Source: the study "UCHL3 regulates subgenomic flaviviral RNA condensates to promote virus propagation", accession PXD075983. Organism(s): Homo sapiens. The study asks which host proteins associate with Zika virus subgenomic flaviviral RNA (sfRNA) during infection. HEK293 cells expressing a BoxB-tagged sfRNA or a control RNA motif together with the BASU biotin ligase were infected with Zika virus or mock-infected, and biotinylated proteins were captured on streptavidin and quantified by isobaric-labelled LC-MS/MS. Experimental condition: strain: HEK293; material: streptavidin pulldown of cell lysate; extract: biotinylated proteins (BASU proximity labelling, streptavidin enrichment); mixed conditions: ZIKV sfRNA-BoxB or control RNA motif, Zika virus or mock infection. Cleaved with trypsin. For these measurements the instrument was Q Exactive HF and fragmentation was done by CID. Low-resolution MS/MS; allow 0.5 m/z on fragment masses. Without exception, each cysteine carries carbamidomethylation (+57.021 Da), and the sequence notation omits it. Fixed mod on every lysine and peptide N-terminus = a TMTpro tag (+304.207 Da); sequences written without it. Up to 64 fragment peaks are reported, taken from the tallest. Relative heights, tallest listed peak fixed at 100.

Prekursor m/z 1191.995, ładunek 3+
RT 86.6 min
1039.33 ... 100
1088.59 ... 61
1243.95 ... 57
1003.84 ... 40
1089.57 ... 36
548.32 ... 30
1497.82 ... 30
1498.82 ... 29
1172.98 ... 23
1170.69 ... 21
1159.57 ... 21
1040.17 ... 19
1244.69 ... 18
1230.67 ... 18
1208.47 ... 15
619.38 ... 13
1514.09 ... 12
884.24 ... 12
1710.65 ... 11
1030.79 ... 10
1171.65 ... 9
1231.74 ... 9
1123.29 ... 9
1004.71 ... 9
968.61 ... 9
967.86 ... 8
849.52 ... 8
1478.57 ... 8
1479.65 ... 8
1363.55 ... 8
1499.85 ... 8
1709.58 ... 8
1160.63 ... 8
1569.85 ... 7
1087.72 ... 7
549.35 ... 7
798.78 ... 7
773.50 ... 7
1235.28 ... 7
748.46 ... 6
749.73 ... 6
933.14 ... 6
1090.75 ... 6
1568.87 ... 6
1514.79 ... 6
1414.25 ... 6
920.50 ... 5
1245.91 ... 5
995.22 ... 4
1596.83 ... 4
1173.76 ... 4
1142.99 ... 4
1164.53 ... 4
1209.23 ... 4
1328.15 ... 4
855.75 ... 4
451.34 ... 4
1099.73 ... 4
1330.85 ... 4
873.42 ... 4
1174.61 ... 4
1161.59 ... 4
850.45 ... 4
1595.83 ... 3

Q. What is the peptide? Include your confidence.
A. ALQRPSAAAPQAENGPAAAPAVAAPAATEAPK
Probability: 99%

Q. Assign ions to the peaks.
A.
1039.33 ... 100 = b19^2
1088.59 ... 61 = y8
1243.95 ... 57 = b24^2
1003.84 ... 40 = b18^2
1089.57 ... 36 = y8+i
548.32 ... 30 = y2
1497.82 ... 30 = y13
1498.82 ... 29 = y13+i
1172.98 ... 23 = b22^2
1170.69 ... 21 = b9
1159.57 ... 21 = y9
1040.17 ... 19 = unassigned
1244.69 ... 18 = unassigned
1230.67 ... 18 = y10
1208.47 ... 15 = b23^2
619.38 ... 13 = y3
1514.09 ... 12 = b30^2
884.24 ... 12 = b15^2
1710.65 ... 11 = unassigned
1030.79 ... 10 = unassigned
1171.65 ... 9 = b9+i
1231.74 ... 9 = y10+i
1123.29 ... 9 = b21^2
1004.71 ... 9 = unassigned
968.61 ... 9 = unassigned
967.86 ... 8 = b17^2
849.52 ... 8 = y5
1478.57 ... 8 = b29^2
1479.65 ... 8 = unassigned
1363.55 ... 8 = unassigned
1499.85 ... 8 = unassigned
1709.58 ... 8 = unassigned
1160.63 ... 8 = y9+i
1569.85 ... 7 = y14+i
1087.72 ... 7 = b20^2
549.35 ... 7 = y2+i
798.78 ... 7 = unassigned
773.50 ... 7 = b4
1235.28 ... 7 = unassigned
748.46 ... 6 = y4
749.73 ... 6 = unassigned
933.14 ... 6 = y18^2
1090.75 ... 6 = unassigned
1568.87 ... 6 = y14
1514.79 ... 6 = unassigned
1414.25 ... 6 = b28^2
920.50 ... 5 = y6
1245.91 ... 5 = unassigned
995.22 ... 4 = unassigned
1596.83 ... 4 = unassigned
1173.76 ... 4 = unassigned
1142.99 ... 4 = unassigned
1164.53 ... 4 = unassigned
1209.23 ... 4 = unassigned
1328.15 ... 4 = b26^2
855.75 ... 4 = unassigned
451.34 ... 4 = y1
1099.73 ... 4 = b8
1330.85 ... 4 = unassigned
873.42 ... 4 = unassigned
1174.61 ... 4 = unassigned
1161.59 ... 4 = unassigned
850.45 ... 4 = y5+i
1595.83 ... 3 = b13

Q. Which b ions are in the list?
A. b4, b8, b9, b13, b15, b17, b18, b19, b20, b21, b22, b23, b24, b26, b28, b29 and b30.

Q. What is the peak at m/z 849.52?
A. That's y5 at m/z 849.52, in other words the last 5 residues (TEAPK), charge 1+.

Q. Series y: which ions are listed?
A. y1, y2, y3, y4, y5, y6, y8, y9, y10, y13, y14 and y18.